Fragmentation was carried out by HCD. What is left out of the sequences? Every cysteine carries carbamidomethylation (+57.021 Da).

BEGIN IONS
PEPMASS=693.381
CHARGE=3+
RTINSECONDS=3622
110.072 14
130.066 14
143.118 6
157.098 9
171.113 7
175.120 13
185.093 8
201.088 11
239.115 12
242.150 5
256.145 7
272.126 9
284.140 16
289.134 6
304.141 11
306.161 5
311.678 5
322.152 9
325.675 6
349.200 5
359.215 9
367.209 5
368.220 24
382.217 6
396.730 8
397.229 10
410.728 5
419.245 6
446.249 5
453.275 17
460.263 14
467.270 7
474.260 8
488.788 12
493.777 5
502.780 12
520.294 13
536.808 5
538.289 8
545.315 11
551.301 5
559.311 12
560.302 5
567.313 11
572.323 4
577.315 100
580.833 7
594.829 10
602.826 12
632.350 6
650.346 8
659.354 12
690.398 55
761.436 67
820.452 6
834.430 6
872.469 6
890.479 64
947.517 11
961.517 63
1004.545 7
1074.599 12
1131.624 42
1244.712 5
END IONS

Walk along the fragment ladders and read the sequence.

The neutral mass of the precursor (m/z 693.381, 3+) is 2077.121 Da.

Here is the y series, read from the C-terminus and starting from water plus a proton (19.018):
y1 175.120: +156.102 = R
y2 306.161: +131.041 = M
y3 419.245: +113.084 = L/I
y4 520.294: +101.049 = T
y5 577.315: +57.021 = G
y6 690.398: +113.083 = L/I
y7 761.436: +71.038 = A
y8 890.479: +129.043 = E
y9 961.517: +71.038 = A
y10 1074.599: +113.082 = L/I
y11 1131.624: +57.025 = G
y12 1244.712: +113.088 = L/I
Last y ion to whole peptide (MH+): 833.42 = an unassigned stretch

b series, N-terminal end first, starting from the mass of a proton (1.007):
b2 185.093: +184.086 = a gap that may be P + S (this step gives no order)
b3 322.152: +137.059 = H
b5 551.301: +229.149 = a gap that may be K + T (this step gives no order)
b7 834.430: +283.129 = a gap that may be P + W (this step gives no order)
b8 947.517: +113.087 = L/I

From these steps alone: [184.086 Da]H[229.149 Da][283.129 Da]LGLAEALGTLMR. L stands for leucine or isoleucine, which have the same mass.

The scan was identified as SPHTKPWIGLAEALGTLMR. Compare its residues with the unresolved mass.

The gap of 184.086 is SP, calculated 184.085.
The gap of 229.149 is TK, calculated 229.143.
The gap of 283.129 is PW, calculated 283.132.
Whole peptide: calculated 2077.114 Da, measured 2077.121.

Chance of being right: 0.99
Fragment assignments:
m/z 110.072: immonium H
m/z 143.118: int IG-CO
m/z 157.098: a2
m/z 171.113: int IG
m/z 175.120: y1
m/z 185.093: b2
m/z 201.088: int AE
m/z 239.115: int HT
m/z 242.150: int GLA
m/z 256.145: int PW-CO
m/z 272.126: int AEA
m/z 284.140: int PW
m/z 289.134: y2-NH3
m/z 304.141: b3-H2O
m/z 306.161: y2
m/z 322.152: b3
m/z 349.200: int HTK-H2O
m/z 367.209: int HTK
m/z 419.245: y3
m/z 474.260: b8^2
m/z 520.294: y4
m/z 551.301: b5
m/z 559.311: b10^2
m/z 577.315: y5
m/z 594.829: b11^2
m/z 650.346: b12-H2O^2
m/z 659.354: b12^2
m/z 690.398: y6
m/z 761.436: y7
m/z 834.430: b7
m/z 872.469: y8-H2O
m/z 890.479: y8
m/z 947.517: b8
m/z 961.517: y9
m/z 1074.599: y10
m/z 1131.624: y11
m/z 1244.712: y12